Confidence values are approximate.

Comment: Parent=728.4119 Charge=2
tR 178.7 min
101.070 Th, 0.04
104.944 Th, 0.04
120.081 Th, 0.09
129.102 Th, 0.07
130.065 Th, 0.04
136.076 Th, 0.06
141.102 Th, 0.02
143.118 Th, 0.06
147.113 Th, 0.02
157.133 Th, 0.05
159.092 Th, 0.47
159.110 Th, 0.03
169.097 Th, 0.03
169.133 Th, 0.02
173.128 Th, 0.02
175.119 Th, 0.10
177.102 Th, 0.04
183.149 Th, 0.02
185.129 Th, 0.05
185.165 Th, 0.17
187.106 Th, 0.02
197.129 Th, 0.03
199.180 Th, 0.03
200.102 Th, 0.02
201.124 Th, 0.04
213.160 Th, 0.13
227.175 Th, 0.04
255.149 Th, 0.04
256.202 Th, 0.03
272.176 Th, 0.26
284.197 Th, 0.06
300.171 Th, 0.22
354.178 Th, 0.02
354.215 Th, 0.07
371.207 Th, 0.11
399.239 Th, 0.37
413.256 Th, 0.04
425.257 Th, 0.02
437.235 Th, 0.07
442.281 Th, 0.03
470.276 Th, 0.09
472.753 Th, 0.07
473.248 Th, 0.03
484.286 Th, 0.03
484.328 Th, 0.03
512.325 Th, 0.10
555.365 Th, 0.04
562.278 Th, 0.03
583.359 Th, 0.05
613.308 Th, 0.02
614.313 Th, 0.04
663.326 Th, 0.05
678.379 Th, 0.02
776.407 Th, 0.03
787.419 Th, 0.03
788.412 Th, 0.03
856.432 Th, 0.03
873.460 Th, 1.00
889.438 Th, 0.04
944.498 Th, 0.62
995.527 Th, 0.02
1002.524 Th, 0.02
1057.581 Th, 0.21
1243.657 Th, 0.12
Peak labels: 175.119 y1, 562.278 y4, 663.326 y5, 776.407 y6, 873.460 y7, 437.235 y7^2, 944.498 y8, 472.753 y8^2, 1057.581 y9, 1243.657 y10, 213.160 b2, 399.239 b3, 512.325 b4, 583.359 b5, 856.432 y7-17, 185.165 a2, 484.328 a4, 555.365 a5, 141.102 AP-28 internal, 157.133 IA-28 internal, 169.097 AP internal, 185.129 IA internal, 272.176 IW-28 internal, 300.171 IW internal, 371.207 WIA internal, 413.256 IWI internal, 101.070 Q immonium, 159.092 W immonium
Leading candidate: VIWIAPITQQMR
Probability correct: 0.99
Formula: C67H110N18O16S
Theoretical neutral mass: 1454.8068 Da
Error: +1.7 ppm
Matched intensity: 77%

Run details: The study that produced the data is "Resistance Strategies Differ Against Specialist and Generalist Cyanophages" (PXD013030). Conditions of this sample: organism: Synechococcus; treatment: cyanophage infection. The digestion used trypsin. Instrument: Q Exactive, HCD.